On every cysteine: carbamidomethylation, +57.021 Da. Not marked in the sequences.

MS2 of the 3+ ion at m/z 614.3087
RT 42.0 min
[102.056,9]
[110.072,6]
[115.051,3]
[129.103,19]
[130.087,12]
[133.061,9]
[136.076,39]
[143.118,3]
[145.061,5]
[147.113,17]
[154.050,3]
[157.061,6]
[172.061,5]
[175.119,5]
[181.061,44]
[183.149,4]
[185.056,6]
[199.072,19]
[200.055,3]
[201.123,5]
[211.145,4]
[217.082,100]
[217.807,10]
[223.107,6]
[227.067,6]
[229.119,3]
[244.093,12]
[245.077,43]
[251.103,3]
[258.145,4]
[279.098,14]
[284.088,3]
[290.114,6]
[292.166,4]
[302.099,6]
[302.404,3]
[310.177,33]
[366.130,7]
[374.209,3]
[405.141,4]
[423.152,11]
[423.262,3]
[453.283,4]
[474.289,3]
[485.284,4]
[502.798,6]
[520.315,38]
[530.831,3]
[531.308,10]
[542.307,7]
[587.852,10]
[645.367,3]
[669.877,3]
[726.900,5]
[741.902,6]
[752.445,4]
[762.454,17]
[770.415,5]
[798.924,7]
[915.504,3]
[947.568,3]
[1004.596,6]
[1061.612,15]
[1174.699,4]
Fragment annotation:
102.056: imm(E)
129.103: y(1)-H2O
130.087: y(1)-NH3
136.076: imm(Y)
145.061: GS internal
147.113: y(1)
183.149: PI-CO internal
201.123: DL-CO internal
211.145: PI internal
217.082: a(2)
223.107: SY-CO internal
227.067: b(2)-H2O
229.119: DL internal
245.077: b(2)
251.103: SY internal
279.098: YD internal
284.088: b(3)-H2O
292.166: y(2)-H2O
302.099: b(3)
310.177: y(2)
366.130: SYD internal
374.209: PIY internal
423.152: GSYD internal
423.262: y(3)
453.283: K(gg)PI internal
485.284: K(gg)K(gg) internal
502.798: y(6)++
520.315: y(4)
531.308: y(7)++
542.307: GK(gg)K(gg) internal
587.852: y(8)++
645.367: y(9)++
726.900: y(10)++
762.454: y(5)
770.415: y(11)++
798.924: y(12)++
1004.596: y(6)
1061.612: y(7)
1174.699: y(8)
Rank 1: DEGSYDLGK(gg)K(gg)PIYK
Confidence in the match: 0.85
Could also be: none found
Chemical formula: C81H125N21O28 | Monoisotopic mass: 1839.9003 Da | Bonds covered: 12 of 13 | Protein match: Syndecan-4 (SDC4, P31431) | Taxon: Homo sapiens | Neutral mass: 1839.904 Da

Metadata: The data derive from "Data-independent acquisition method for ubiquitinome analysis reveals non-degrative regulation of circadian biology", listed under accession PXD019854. Sample species: Homo sapiens. Conditions of this sample: strain: U2OS; material: cells; treatment: MG132 (proteasome inhibitor); dose: 10 µM; time: 4 h; medium: DMEM with 10% fetal bovine serum; extract: diGly (K-ε-GG) antibody enrichment; fraction: pool P1. Protein cleavage by trypsin. Measured on Q Exactive (HCD).